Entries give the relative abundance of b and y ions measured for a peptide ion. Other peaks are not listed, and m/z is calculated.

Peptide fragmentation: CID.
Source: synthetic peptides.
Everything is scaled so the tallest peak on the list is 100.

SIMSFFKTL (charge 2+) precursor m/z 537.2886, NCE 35
201.12 22 b2
233.15 23 y2
254.66 1 y4 2+
328.19 3 y5 2+
332.16 9 b3
361.24 13 y3
371.71 1 y6 2+
419.20 7 b4
421.22 5 b7 2+
437.23 36 y7 2+
471.74 100 b8 2+
493.77 15 y8 2+
508.31 32 y4
566.26 5 b5
655.38 16 y5
713.33 14 b6
742.41 36 y6
841.43 25 b7
873.45 62 y7
942.48 40 b8

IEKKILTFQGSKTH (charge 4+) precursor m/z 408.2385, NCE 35
129.07 9 y2 2+
129.08 9 y3 3+
156.08 10 y1
158.09 1 y4 3+
167.11 1 b4 3+
177.10 1 y5 3+
186.12 1 b3 2+
193.11 1 y3 2+
204.81 1 b5 3+
236.63 3 y4 2+
242.50 2 b6 3+
243.13 24 b2
250.17 5 b4 2+
257.12 12 y2
265.14 7 y5 2+
276.18 7 b7 3+
302.49 2 y8 3+
306.71 22 b5 2+
325.21 2 b8 3+
329.17 10 y6 2+
340.18 12 y9 3+
363.25 23 b6 2+
367.89 8 b9 3+
371.23 6 b3
377.88 10 y10 3+
385.22 18 y3
386.90 3 b10 3+
402.70 2 y7 2+
413.77 4 b7 2+
420.58 6 y11 3+
453.23 67 y8 2+
472.25 15 y4
487.31 11 b8 2+
492.29 7 b13 3+
499.32 25 b4
506.29 100 y13 3+
509.77 44 y9 2+
529.27 55 y5
551.34 2 b9 2+
566.31 28 y10 2+
579.85 4 b10 2+
612.41 16 b5
623.36 3 b11 2+
630.36 25 y11 2+
657.33 8 y6
687.41 1 b12 2+
694.41 1 y12 2+
725.49 1 b6
737.94 1 b13 2+
804.40 3 y7
826.54 1 b7
905.45 2 y8
973.61 1 b8
1018.53 1 y9
1101.67 1 b9

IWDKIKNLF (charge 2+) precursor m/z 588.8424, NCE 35
166.09 3 y1
261.16 3 y4 2+
272.15 9 b4 2+
279.17 8 y2
300.17 15 b2
317.70 2 y5 2+
393.21 3 y3
415.20 6 b3
439.26 2 y7 2+
506.30 100 b8 2+
521.31 10 y4
532.30 21 y8 2+
543.29 15 b4
634.39 7 y5
656.38 8 b5
762.49 7 y6
784.47 5 b6
877.51 32 y7
898.51 9 b7
1011.60 7 b8
1063.59 3 y8

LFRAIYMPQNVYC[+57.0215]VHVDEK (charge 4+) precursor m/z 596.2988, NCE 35
209.13 1 b3 2+
261.16 1 b2
276.16 6 y2
296.14 1 y7 3+
301.19 1 b5 2+
314.16 1 y5 2+
382.73 2 b6 2+
391.18 2 y3
417.26 1 b3
421.53 1 y10 3+
443.71 1 y7 2+
448.25 9 b7 2+
464.22 1 y11 3+
488.30 1 b4
496.57 100 y12 3+
496.77 100 b8 2+
525.24 8 y8 2+
540.25 10 y13 3+
560.80 3 b9 2+
574.77 5 y9 2+
601.38 2 b5
617.82 2 b10 2+
627.31 1 y5
631.65 7 b15 3+
631.80 7 y10 2+
632.30 9 y15 3+
667.36 7 b11 2+
695.82 4 y11 2+
703.01 3 b17 3+
708.01 1 y17 3+
726.38 1 y6
744.35 86 y12 2+
764.45 8 b6
809.87 3 y13 2+
828.90 1 b13 2+
878.44 1 b14 2+
886.41 1 y7
891.40 2 y14 2+
895.49 27 b7
946.97 1 b15 2+
947.94 1 y15 2+
992.54 1 b8
996.50 1 b16 2+
1049.47 1 y8
1054.02 1 b17 2+
1061.51 1 y17 2+
1118.54 1 b18 2+
1120.60 1 b9
1135.05 1 y18 2+
1234.64 1 b10
1262.58 1 y10

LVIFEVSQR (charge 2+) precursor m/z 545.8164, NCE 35
175.12 3 y1
213.16 37 b2
245.14 1 y4 2+
303.18 10 y2
309.66 1 y5 2+
326.24 19 b3
383.20 1 y6 2+
390.21 35 y3
439.74 46 y7 2+
473.31 10 b4
489.27 29 y8 2+
489.28 29 y4
602.35 14 b5
618.32 37 y5
701.42 21 b6
765.39 76 y6
788.46 7 b7
878.47 100 y7
916.51 6 b8
977.54 2 y8

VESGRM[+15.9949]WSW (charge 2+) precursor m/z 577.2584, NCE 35
205.10 26 y1
229.12 32 b2
265.14 1 b5 2+
292.13 29 y2
316.15 6 b3
373.17 3 b4
391.18 1 y5 2+
431.70 3 b7 2+
463.20 39 y7 2+
475.21 34 b8 2+
478.21 7 y3
527.72 11 y8 2+
529.27 7 b5
625.24 3 y4
676.31 12 b6
781.35 3 y5
838.37 11 y6
862.39 43 b7
925.40 100 y7
949.42 63 b8
1054.44 3 y8

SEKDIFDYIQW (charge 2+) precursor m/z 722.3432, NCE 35
205.10 5 y1
217.08 1 b2
287.15 1 b5 2+
333.16 45 y2
345.18 4 b3
360.68 1 b6 2+
418.20 1 b7 2+
446.24 18 y3
460.20 8 b4
499.73 11 b8 2+
556.27 20 b9 2+
573.29 48 b5
609.30 23 y4
614.31 3 y9 2+
620.30 43 b10 2+
678.83 1 y10 2+
720.36 1 b6
724.33 1 y5
835.38 43 b7
871.40 32 y6
984.48 3 y7
998.45 58 b8
1099.51 5 y8
1111.53 100 b9
1227.60 5 y9
1239.59 78 b10

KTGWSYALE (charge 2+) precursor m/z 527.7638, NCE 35
148.06 1 y1
230.15 1 b2
237.13 1 b4 2+
261.14 20 y2
287.17 1 b3
332.18 6 y3
362.18 1 b6 2+
397.70 3 b7 2+
454.24 13 b8 2+
473.25 17 b4
495.24 7 y4
560.28 8 b5
582.28 12 y5
723.35 14 b6
768.36 1 y6
794.38 44 b7
825.38 2 y7
907.47 100 b8
926.43 1 y8

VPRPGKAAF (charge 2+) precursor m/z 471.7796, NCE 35
166.09 18 y1
197.13 2 b2
237.12 13 y2
247.14 1 y5 2+
254.16 5 b5 2+
308.16 3 y3
318.20 4 b6 2+
353.23 26 b3
353.72 26 b7 2+
373.72 3 y7 2+
389.24 100 b8 2+
422.25 47 y8 2+
436.26 2 y4
450.28 3 b4
493.28 1 y5
507.30 2 b5
590.33 9 y6
635.40 27 b6
706.44 24 b7
746.43 4 y7
777.47 8 b8
843.48 5 y8

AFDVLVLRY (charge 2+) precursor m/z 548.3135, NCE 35
182.08 16 y1
219.11 3 b2
332.21 1 y5 2+
334.14 10 b3
338.18 17 y2
433.21 12 b4
439.26 1 y7 2+
451.27 22 y3
457.78 100 b8 2+
512.79 1 y8 2+
645.36 15 b6
663.42 24 y5
758.44 11 b7
762.49 4 y6
877.51 10 y7
914.55 50 b8
1024.58 1 y8

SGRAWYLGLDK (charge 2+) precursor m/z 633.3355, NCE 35
262.14 3 y2
273.17 1 y5 2+
279.64 1 b5 2+
301.16 3 b3
361.17 1 b6 2+
372.20 1 b4
375.22 2 y3
432.25 5 y4
446.23 6 b8 2+
483.26 1 y8 2+
502.77 100 b9 2+
545.33 3 y5
558.28 5 b5
560.28 10 b10 2+
561.31 2 y9 2+
708.39 3 y6
721.34 5 b6
834.43 8 b7
891.45 17 b8
894.47 7 y7
965.51 4 y8
1004.53 11 b9
1119.56 12 b10
1121.61 1 y9